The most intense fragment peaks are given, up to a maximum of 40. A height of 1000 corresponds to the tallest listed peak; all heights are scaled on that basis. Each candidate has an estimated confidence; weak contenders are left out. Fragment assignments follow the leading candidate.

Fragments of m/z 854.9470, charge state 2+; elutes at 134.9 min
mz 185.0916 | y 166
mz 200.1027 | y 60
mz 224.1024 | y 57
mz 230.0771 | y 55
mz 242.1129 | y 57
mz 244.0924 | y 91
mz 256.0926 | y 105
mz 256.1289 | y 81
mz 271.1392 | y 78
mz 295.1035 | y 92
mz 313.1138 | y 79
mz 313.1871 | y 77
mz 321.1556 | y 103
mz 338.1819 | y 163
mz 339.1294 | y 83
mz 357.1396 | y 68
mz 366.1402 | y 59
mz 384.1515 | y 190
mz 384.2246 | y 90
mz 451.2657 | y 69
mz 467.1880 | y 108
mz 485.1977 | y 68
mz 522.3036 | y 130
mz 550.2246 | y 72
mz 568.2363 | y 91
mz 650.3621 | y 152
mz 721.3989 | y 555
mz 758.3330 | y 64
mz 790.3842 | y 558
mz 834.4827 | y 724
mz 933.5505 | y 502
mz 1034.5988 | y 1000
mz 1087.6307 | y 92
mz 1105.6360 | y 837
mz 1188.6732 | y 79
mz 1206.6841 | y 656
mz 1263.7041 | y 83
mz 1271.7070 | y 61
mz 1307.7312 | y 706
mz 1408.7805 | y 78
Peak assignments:
338.18	y2+ +YR
451.27	y3+ +I
522.30	y4+ +A
650.36	y5+ +Q
721.40	y6+ +A
834.48	y7+ +L
933.55	y8+ +V
1034.60	y9+ +T
1105.64	y10+ +A
1206.68	y11+ +T
1307.73	y12+ +T
1408.78	y13+ +T
244.09	b3+ +AGD
321.16	y2-NH3+
1087.63	y10-H2O+
1188.67	y11-H2O+
384.15	b5-H2O+
485.20	b6-H2O+
758.33	b9-H2O+
200.10	internal AQ
230.08	internal GDG
271.14	internal AQA
313.19	internal LAQ
384.22	internal LAQA
Proposed sequence: AGDGTTTATVLAQAIYR, firm
PTMs: none
Chemical formula: C73H121N21O26
Calculated mass: 1707.8792 Da
Mass error: +0.2 ppm
Share of listed intensity explained: 78%
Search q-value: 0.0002
Protein: Chaperonin GroEL (groEL, Q8KF02)
Observed mass: 1707.879 Da
Peptide ends: one end was not made by the enzyme

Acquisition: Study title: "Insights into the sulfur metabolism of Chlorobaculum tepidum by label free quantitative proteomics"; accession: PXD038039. Taxonomy: Chlorobaculum tepidum TLS. Proteolysis: trypsin. Peptide fragmentation: HCD.